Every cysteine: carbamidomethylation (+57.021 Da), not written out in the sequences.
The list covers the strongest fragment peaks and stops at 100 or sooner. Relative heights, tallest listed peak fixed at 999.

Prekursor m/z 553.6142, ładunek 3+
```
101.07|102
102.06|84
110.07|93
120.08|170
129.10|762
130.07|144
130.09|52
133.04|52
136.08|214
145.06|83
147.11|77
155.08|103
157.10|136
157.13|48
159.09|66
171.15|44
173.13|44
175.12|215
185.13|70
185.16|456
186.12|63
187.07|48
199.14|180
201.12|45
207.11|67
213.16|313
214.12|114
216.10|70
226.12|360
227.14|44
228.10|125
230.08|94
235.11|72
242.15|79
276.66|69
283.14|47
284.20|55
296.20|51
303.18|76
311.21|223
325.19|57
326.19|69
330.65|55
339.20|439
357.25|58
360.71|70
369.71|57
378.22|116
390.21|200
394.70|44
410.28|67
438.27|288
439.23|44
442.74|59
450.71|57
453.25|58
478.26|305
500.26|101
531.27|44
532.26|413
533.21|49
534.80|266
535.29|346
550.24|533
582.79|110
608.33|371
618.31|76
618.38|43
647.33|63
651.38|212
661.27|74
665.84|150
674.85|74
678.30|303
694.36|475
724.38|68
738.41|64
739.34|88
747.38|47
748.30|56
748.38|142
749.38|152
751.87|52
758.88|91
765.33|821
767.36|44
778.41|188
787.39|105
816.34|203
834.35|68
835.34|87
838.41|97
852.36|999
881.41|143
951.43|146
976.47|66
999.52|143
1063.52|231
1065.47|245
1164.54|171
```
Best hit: GVPGAIVNVSSQCSQR, probability 99%
Modifications: only the fixed ones
Molecular formula: C67H115N23O24S
Calculated monoisotopic mass: 1657.8206 Da
Error: +0.1 ppm
Intensity explained: 42%
Backbone bonds with an ion: 11 of 15
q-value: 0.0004
Taxon: Homo sapiens
Annotation:
mz,ion
852.36,y7
765.33,y6
129.10,a2
550.24,y4
339.20,internal PGAI
226.12,internal PGA
678.30,y5
438.27,internal PGAIV
1065.47,y9
175.12,y1
390.21,y3
1164.54,y10
951.43,y8
157.10,b2
101.07,imm(Q)
835.34,y7-NH3
242.15,internal GAI
303.18,y2
661.27,y5-NH3
834.35,y7-H2O
325.19,internal VPGA
748.30,y6-NH3
330.65,y5-H2O++
284.20,internal AIV
751.87,y14++
133.04,imm(C(cam))
533.21,y4-NH3

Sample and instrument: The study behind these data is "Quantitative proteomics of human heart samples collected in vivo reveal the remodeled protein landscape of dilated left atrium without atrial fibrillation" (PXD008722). The analysed material came from Homo sapiens. Sample conditions: material: right atrium biopsy; clinical group: mitral valve regurgitation; fraction: 6. Digestion protease: trypsin. Acquisition details: instrument Q Exactive, fragmentation HCD.